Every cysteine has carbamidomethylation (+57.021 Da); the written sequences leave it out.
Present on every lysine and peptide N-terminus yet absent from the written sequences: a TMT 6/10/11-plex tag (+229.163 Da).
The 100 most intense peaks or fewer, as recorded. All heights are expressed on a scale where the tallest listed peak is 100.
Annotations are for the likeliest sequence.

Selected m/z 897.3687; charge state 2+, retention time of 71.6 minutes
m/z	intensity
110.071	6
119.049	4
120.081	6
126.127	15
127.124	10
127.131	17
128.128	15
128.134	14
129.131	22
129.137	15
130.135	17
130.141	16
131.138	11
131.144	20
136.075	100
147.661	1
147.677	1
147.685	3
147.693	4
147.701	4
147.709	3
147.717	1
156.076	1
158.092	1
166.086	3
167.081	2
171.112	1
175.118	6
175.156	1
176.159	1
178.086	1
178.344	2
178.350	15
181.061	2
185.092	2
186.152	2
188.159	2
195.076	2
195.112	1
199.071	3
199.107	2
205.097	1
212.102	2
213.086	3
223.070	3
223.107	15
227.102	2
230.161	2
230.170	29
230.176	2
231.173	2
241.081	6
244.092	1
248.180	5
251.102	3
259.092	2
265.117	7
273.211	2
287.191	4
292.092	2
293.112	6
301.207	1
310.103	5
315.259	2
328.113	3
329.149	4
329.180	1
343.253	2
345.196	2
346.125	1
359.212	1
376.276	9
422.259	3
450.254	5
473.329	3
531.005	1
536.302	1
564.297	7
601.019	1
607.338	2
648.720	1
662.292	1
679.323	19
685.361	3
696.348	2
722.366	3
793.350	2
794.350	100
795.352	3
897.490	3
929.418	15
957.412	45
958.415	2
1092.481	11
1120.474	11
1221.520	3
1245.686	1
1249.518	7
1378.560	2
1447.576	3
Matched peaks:
120.08 → Imm-F
126.13 → reporter
127.12 → reporter
127.13 → reporter
128.13 → reporter
128.13 → reporter
129.13 → reporter
129.14 → reporter
130.14 → reporter
130.14 → reporter
131.14 → reporter
131.14 → reporter
136.08 → Imm-Y
166.09 → y1
223.11 → int SY-CO
230.17 → cleaved tag
231.17 → cleaved tag+i
241.08 → int EE-H2O
251.10 → int SY
259.09 → int EE
265.12 → int YE-CO
287.19 → b1
293.11 → int YE
328.11 → int EES-H2O
329.15 → y2
346.13 → int EES
422.26 → a2
450.25 → b2
536.30 → a3
564.30 → b3
662.29 → b4-NH3
679.32 → b4
794.35 → b5
795.35 → b5+i
929.42 → a6
957.41 → b6
958.42 → b6+i
1092.48 → a7
1120.47 → b7
1221.52 → a8
1249.52 → b8
1378.56 → b9
1447.58 → b10-H2O
Putative peptide: GYNDDYYEESYF
Confidence in the match: 0.99
Other contenders: n/a
Modified residues: only the fixed ones; Formula: C80[13C]4H105N14[15N]O29; Calculated mass: 1792.7307 Da; Precursor error: -4.4 ppm; Share of listed intensity explained: 81%; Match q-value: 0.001; Taxon: Homo sapiens; Neutral mass: 1792.723 Da; Peptide ends: one end was not made by the enzyme; Stretches of unproven order: none

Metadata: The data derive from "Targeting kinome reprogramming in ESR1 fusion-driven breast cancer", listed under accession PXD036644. Organisms in this study: Homo sapiens and Mus musculus. Sample conditions: material: patient-derived xenograft tumor; clinical group: ER-positive breast cancer; fraction: 05. The proteins had been digested by trypsin. Measured on LTQ Orbitrap (HCD).